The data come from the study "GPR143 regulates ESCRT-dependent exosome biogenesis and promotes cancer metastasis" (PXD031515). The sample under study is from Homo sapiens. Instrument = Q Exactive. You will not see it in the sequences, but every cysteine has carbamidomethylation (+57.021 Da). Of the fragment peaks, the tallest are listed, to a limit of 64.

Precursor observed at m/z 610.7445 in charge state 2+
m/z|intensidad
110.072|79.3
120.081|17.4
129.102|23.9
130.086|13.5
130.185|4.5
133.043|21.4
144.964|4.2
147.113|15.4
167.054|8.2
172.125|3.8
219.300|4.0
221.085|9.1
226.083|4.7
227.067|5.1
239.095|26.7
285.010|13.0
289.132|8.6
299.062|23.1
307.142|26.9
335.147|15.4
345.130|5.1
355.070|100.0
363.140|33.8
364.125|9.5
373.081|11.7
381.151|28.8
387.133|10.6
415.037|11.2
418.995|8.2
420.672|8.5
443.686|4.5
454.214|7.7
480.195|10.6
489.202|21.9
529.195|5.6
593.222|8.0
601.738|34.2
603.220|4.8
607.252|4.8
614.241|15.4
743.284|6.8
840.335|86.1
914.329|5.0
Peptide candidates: {"ENHPECFCK": "confident, 99%"}
PTMs: only the fixed ones | Elemental formula: C50H73N15O17S2 | Precursor mass error: -0.5 ppm | Bond coverage: 7 of 8 | Protein match: tRNA (32-2'-O)-methyltransferase regulator THADA (THADA, Q6YHU6) | Neutral mass: 1219.474 Da
Fragment ions:
- y6, 840.335
- immonium H, 110.072
- prec-H2O++, 601.738
- b3-H2O, 363.140
- b3, 381.151
- y2, 307.142
- y1-H2O, 129.102
- y7++, 489.202
- immonium C(cam), 133.043
- immonium F, 120.081
- y4, 614.241
- y1, 147.113
- y1-NH3, 130.086
- y7-H2O++, 480.195
- internal PEC, 387.133
- b3-NH3, 364.125
- y2-H2O, 289.132
- y6++, 420.672
- y3, 454.214
- y5, 743.284
- b2-NH3, 227.067
- b5, 607.252
- b2-H2O, 226.083